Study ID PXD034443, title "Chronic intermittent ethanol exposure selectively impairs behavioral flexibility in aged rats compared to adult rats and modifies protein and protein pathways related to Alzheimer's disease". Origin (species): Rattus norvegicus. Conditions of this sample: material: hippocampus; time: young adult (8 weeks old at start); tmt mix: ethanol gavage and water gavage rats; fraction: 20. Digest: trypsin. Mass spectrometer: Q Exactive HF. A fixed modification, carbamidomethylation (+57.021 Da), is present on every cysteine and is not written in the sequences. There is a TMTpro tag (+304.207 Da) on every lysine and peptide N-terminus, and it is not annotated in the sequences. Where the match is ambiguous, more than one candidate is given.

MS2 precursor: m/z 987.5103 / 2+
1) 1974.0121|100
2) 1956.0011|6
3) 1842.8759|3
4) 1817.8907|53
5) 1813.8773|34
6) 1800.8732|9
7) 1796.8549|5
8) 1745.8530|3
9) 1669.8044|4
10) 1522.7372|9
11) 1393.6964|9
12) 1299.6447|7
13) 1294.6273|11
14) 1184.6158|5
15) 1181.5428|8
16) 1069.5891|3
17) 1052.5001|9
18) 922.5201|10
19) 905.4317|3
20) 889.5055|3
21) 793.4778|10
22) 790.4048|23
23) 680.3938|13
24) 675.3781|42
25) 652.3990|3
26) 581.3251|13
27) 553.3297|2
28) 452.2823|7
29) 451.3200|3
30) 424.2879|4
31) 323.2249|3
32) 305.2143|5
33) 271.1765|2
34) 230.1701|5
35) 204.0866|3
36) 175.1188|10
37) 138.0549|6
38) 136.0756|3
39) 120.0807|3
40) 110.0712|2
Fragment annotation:
ion	m/z
y1 +R	175.1188
y7	675.3781
y8 +D	790.4048
y9 +D	905.4317
y10 +F	1052.5001
y11 +E	1181.5428
y12 +I	1294.6273
y13 +V	1393.6964
y14 +E	1522.7372
b1 +F	452.2823
b2 +E	581.3251
b3 +V	680.3938
b4 +I	793.4778
b5 +E	922.5201
b6 +F	1069.5891
b7 +D	1184.6158
b8 +D	1299.6447
y2-NH3	271.1765
a1	424.2879
a2	553.3297
a3	652.3990
precursor	1974.0121
immonium F	120.0807
cleaved tag	305.2143
Leading candidate: FEVIEFDDGSGSVLR (prob. 99%)
PTMs: only the fixed ones
Backbone bonds with an ion: 9 of 14
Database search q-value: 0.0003
Protein: protein-tyrosine-phosphatase (Ptprd, A0ABK0LD14)
Residues: 76-90
Organism: Rattus norvegicus
Precursor neutral mass: 1973.006 Da